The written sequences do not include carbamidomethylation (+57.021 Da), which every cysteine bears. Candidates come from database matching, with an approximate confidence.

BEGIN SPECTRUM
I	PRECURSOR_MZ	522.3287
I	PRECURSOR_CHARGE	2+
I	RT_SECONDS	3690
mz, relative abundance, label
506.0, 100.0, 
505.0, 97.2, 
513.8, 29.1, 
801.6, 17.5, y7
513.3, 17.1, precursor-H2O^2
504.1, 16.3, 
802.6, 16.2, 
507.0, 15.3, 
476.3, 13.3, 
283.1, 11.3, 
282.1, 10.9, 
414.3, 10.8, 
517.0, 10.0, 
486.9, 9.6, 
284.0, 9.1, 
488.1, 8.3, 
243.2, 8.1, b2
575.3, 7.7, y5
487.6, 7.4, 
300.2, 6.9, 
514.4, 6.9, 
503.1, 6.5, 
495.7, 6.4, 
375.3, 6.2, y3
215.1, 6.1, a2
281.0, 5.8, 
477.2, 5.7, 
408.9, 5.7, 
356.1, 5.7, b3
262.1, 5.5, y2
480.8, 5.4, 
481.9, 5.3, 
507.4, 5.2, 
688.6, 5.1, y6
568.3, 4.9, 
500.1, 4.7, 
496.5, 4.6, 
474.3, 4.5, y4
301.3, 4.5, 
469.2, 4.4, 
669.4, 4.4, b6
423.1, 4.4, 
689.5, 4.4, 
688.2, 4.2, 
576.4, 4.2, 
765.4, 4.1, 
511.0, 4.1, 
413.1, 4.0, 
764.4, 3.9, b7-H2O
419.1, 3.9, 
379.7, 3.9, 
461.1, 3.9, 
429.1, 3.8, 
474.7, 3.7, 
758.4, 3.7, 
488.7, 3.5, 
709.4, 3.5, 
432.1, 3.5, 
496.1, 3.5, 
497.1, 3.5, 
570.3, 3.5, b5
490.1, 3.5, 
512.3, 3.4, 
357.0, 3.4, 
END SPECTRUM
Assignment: LEILTVLSR
Estimated probability: 0.99
Not ruled out: none close
PTMs: none
Formula: C47H86N12O14
Matched intensity: 15%
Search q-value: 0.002
Neutral mass: 1042.643 Da
Order taken from the database: L1-E2, S8-R9

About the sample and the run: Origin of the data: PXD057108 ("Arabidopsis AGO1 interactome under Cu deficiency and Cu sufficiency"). The sample comes from Arabidopsis thaliana. The peptides come from proteins digested with trypsin. Setup: Orbitrap Fusion, CID. The fragment scans are low resolution (about ±0.5 m/z).